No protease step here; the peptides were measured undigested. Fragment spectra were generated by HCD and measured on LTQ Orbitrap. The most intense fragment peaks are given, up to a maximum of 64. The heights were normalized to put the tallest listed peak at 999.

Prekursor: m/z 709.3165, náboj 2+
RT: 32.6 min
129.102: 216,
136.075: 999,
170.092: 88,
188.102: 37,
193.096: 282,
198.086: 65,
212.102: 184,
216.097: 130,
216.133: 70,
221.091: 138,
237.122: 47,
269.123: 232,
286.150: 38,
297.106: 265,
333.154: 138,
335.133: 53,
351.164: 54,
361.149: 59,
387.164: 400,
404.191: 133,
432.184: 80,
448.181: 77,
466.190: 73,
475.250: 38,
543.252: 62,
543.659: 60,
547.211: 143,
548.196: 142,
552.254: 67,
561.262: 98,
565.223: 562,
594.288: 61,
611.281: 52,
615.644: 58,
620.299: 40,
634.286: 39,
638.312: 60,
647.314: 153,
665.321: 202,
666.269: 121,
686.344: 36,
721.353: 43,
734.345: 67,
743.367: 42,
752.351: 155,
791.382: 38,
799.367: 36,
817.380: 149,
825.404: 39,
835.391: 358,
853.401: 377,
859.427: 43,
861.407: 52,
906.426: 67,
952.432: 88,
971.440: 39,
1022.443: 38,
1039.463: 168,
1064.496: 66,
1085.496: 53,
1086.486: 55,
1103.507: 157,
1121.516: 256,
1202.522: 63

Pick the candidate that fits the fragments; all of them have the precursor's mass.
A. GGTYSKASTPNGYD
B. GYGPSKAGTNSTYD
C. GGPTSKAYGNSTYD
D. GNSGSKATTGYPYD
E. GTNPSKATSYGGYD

A; GGTYSKASTPNGYD. Series b and y, matched ions: 15 for A, 4 for B, 4 for C, 4 for D and 4 for E.

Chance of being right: 0.99
What each peak is: y2 (297.106); y5 (565.223); y6 (666.269); y9 (952.432); y10 (1039.463); y11 (1202.522); b3 (216.097); b5 (466.190); b6 (594.288); b7 (665.321); b8 (752.351); b9 (853.401); b11 (1064.496); b12 (1121.516); b12 2+ (561.262); y5-H2O (547.211); y5-NH3 (548.196); y10-NH3 (1022.443); b3-H2O (198.086); b4-H2O (361.149); b5-H2O (448.181); b7-H2O (647.314); b8-H2O (734.345); b9-H2O (835.391); b12-H2O (1103.507); b12-H2O 2+ (552.254); b13-NH3 2+ (634.286); a3 (188.102); a9 (825.404); GY-CO internal (193.096); PN internal (212.102); SK internal (216.133); GY internal (221.091); PNG internal (269.123); NGY internal (335.133); PNGY internal (432.184); immonium Y (136.075)